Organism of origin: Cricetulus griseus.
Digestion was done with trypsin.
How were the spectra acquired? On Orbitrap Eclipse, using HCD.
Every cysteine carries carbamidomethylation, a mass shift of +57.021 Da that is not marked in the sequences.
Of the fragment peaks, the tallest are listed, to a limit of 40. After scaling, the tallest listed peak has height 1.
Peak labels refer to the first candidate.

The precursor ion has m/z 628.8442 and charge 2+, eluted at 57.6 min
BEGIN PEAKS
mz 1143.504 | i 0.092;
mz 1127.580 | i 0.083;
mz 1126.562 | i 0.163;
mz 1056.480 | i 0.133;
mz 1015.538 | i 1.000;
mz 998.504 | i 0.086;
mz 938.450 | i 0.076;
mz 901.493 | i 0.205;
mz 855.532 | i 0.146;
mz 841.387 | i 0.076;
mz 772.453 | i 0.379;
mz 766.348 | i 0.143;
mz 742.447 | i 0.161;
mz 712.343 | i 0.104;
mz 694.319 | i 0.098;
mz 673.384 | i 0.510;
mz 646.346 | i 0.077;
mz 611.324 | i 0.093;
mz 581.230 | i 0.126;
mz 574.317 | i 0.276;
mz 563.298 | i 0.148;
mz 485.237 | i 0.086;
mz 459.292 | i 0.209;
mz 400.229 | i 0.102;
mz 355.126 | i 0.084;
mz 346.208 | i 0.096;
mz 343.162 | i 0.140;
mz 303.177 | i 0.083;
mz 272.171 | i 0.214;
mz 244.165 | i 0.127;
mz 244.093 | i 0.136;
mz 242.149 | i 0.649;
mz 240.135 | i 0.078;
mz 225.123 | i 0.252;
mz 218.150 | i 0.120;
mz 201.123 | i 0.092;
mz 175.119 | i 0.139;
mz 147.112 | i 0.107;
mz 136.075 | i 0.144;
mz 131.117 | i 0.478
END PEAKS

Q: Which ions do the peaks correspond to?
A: {"147.112": "y1 +K", "218.150": "y2 +A", "346.208": "y3 +Q", "459.292": "y4 +L", "574.317": "y5 +D", "673.384": "y6 +V", "772.453": "y7 +V", "901.493": "y8 +E", "1015.538": "y9 +N", "242.149": "b2 +LQ", "485.237": "b4 +NE", "201.123": "y2-NH3", "998.504": "y9-NH3", "1126.562": "y10-NH3", "563.298": "y10-H2O^2", "225.123": "b2-NH3", "244.093": "internal NE", "343.162": "internal NEV"}

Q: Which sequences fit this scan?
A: LQNEVVDLQAK, 0.99

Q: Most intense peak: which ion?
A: The signal at m/z 1015.538 is annotated y9: the last 9 residues (NEVVDLQAK), charge 1+.